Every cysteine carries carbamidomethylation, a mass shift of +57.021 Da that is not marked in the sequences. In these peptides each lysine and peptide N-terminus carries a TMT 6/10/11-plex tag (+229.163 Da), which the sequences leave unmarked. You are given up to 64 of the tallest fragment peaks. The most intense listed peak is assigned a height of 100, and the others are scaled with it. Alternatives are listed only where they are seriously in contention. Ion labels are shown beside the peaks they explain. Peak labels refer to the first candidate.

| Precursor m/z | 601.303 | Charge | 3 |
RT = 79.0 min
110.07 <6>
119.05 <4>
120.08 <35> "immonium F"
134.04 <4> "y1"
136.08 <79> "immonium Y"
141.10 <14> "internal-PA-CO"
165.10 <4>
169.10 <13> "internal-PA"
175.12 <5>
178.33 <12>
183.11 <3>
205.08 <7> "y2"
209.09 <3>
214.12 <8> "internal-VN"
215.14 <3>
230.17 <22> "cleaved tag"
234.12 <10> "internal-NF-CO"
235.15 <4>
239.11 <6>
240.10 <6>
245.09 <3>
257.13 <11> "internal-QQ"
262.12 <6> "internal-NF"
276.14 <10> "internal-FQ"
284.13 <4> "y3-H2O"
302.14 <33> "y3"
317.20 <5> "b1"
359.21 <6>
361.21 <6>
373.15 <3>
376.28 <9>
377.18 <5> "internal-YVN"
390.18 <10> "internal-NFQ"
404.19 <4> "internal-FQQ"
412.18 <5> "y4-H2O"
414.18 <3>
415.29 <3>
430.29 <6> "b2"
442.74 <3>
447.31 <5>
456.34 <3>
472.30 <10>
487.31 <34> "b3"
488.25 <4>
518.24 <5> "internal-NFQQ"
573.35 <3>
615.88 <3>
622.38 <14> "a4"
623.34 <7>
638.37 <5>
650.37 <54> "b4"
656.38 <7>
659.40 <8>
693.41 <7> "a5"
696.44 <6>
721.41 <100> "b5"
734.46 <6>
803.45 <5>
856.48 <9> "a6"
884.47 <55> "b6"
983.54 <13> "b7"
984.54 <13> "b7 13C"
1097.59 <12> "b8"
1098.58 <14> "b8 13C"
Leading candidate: SLGYAYVNFQQPAD
Probability: 0.99
Mods: only the fixed ones
Matched intensity: 79%
Cleavages seen: 11 of 13
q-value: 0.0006
Precursor neutral mass: 1800.887 Da
Order taken from the database: F9-Q11

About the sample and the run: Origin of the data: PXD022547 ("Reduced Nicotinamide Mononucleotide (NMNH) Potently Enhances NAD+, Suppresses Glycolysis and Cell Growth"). Sample origin: Homo sapiens. Sample conditions: material: cultured cells. The proteins underwent trypsin digestion. Mass spectrometer: Orbitrap Fusion Lumos. Fragmentation method: HCD.